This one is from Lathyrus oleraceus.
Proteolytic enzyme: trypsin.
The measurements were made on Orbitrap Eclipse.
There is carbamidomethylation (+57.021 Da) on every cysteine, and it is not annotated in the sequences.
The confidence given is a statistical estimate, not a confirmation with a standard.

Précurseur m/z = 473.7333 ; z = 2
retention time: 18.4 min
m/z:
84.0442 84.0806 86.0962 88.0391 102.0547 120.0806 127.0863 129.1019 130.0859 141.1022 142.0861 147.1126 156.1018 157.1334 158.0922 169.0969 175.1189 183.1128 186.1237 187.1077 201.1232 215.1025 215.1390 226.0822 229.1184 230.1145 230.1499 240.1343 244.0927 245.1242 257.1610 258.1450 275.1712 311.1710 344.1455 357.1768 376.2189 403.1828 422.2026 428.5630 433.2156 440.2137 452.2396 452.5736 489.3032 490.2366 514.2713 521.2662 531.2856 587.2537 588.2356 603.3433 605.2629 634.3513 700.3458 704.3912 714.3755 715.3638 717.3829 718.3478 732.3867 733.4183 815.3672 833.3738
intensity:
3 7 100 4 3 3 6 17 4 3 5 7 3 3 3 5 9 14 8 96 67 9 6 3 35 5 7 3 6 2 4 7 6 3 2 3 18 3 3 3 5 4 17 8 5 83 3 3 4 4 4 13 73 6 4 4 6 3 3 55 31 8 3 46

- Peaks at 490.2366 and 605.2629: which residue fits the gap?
  A difference of 115.0263 is observed; it matches aspartate (D), residue mass 115.0269.

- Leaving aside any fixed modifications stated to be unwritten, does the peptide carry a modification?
  None to report.

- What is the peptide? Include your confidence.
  {"IDIDGGNSR": "high, 99%"}

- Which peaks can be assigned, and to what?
  86.0962	immonium L/I
88.0391	immonium D
158.0922	y1-NH3
175.1189	y1
201.1232	a2
229.1184	b2
245.1242	y2-NH3
344.1455	int(DID)
433.2156	y4
490.2366	y5
587.2537	y6-H2O
588.2356	y6-NH3
605.2629	y6
718.3478	y7
815.3672	y8-H2O
833.3738	y8

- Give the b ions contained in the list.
  b2.